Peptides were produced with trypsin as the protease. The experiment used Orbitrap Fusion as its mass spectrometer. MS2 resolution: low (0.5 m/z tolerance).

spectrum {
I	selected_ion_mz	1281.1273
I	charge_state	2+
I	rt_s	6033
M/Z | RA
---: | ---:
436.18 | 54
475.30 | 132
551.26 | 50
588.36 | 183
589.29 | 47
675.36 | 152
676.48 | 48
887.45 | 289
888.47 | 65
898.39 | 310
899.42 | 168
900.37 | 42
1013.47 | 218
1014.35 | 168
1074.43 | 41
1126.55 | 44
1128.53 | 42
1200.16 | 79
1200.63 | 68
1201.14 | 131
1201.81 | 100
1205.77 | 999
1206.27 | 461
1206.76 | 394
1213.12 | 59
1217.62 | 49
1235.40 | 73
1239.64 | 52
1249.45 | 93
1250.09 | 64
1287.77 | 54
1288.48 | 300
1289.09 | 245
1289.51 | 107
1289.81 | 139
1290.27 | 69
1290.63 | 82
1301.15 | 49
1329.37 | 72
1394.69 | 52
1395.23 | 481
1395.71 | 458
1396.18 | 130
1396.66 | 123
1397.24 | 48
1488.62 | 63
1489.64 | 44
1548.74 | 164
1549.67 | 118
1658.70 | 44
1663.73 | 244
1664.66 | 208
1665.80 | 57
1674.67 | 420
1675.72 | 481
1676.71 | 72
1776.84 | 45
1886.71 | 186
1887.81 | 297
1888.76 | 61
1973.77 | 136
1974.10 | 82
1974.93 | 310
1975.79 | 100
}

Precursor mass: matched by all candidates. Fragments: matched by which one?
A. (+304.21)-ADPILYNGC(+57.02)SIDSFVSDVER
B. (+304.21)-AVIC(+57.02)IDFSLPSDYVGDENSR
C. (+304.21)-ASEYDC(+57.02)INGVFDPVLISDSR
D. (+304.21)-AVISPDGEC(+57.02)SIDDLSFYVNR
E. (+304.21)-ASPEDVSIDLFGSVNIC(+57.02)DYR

Option: D; peptide: (+304.21)-AVISPDGEC(+57.02)SIDDLSFYVNR. In terms of matched b and y ions, the counts are 3 for A, 4 for B, 1 for C, 15 for D and 1 for E.

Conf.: secure, 99%
What each peak is:
475.30,b2
551.26,y4
588.36,b3
589.29,b3 13C
675.36,b4
676.48,b4 13C
887.45,b6
888.47,b6 13C
898.39,y7
899.42,y7 13C
1013.47,y8
1014.35,y8 13C
1128.53,y9
1488.62,y12
1489.64,y12 13C
1548.74,b12
1549.67,b12 13C
1663.73,b13
1664.66,b13 13C
1674.67,y14
1675.72,y14 13C
1776.84,b14
1886.71,y16
1973.77,y17